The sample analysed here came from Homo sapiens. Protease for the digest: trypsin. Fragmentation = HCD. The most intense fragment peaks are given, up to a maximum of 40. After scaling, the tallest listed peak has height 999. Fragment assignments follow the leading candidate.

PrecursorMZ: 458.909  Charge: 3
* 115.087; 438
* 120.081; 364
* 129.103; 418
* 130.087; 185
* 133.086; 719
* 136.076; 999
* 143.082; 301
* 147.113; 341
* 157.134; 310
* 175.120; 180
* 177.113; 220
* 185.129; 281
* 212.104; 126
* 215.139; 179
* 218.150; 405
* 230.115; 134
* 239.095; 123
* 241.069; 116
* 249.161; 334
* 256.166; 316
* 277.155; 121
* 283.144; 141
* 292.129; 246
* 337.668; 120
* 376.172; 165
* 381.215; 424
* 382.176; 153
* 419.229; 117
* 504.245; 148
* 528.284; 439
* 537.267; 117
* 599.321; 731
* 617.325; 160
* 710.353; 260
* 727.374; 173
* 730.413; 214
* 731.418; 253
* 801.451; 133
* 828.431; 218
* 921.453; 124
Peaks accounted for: y1 +K 147.113; y2 +A 218.150; y3 +Y 381.215; y4 +F 528.284; y5 +A 599.321; y6 +Q 727.374; y7 +T 828.431; b2 +AA 143.082; b3 +I 256.166; b4 +Y 419.229; y1-18 129.103; y1-17 130.087; y6-17 710.353; a2 115.087; int(AI-28) 157.134; int(AI) 185.129; int(QT-18) 212.104; int(QT) 230.115; int(IY-28) 249.161; int(IY) 277.155; int(YQ) 292.129; int(AFY) 382.176; imm. F 120.081; imm. Y 136.076
Best hit: AAIYQTQAFYAK
Probability correct: 99%
Elemental formula: C65H95N15O18
Bonds covered: 10 of 11
Protein's organism: Homo sapiens